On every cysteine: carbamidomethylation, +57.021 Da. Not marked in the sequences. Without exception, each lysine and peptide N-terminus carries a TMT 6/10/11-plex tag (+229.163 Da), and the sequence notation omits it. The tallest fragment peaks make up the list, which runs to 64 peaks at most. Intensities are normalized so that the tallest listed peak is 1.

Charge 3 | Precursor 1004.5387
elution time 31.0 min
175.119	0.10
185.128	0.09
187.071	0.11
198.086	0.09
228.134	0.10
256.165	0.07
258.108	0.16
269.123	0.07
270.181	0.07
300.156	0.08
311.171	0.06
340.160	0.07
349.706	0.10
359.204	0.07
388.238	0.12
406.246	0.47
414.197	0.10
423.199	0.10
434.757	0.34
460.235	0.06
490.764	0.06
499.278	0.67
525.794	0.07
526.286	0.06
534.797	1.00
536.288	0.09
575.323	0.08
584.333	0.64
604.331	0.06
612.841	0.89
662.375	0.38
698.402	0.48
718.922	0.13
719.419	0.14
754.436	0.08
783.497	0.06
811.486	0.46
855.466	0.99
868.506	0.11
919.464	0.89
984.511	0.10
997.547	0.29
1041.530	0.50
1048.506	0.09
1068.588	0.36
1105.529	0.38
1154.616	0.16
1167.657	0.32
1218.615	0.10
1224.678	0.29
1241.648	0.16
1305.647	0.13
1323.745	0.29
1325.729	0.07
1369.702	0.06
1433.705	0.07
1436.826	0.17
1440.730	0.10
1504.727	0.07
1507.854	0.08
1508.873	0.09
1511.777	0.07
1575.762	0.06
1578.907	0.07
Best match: GTPVNIGEAVGVIAAQSIGEPGTQLTM(+15.99)R, probability 0.99
Theoretical neutral mass: 3010.5960 Da
Precursor error: -0.6 ppm
Matched intensity: 57%
Cleavages seen: 20 of 27
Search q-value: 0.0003
From protein: DNA-directed RNA polymerase subunit beta' (rpoC, A0A3T1CE65)
Organism: Qipengyuania flava
Measured neutral mass: 3010.594 Da
Fragment matches: 175.119 y1; 423.199 y3; 536.288 y4; 919.464 y8; 460.235 y8^2; 1048.506 y9; 1105.529 y10; 1218.615 y11; 1305.647 y12; 1433.705 y13; 1504.727 y14; 1575.762 y15; 388.238 b2; 698.402 b5; 811.486 b6; 868.506 b7; 997.547 b8; 1068.588 b9; 1167.657 b10; 1224.678 b11; 1323.745 b12; 1436.826 b13; 1507.854 b14; 1578.907 b15; 359.204 y3-64; 855.466 y8-64; 984.511 y9-64; 1041.530 y10-64; 1154.616 y11-64; 1241.648 y12-64; 1369.702 y13-64; 1511.777 y15-64; 228.134 int AVG; 256.165 int VGV; 258.108 int GEA; 270.181 int GVI; 300.156 int IGE; 311.171 int PVN; 414.197 int NIGE

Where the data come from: The material is from Qipengyuania flava. Sample details: strain: 21-3; genome: CP032228; material: cells; genotype: wild type; medium: 2216E marine broth in artificial seawater. Enzyme used for proteolysis: trypsin. These are HCD spectra acquired on Q Exactive Plus.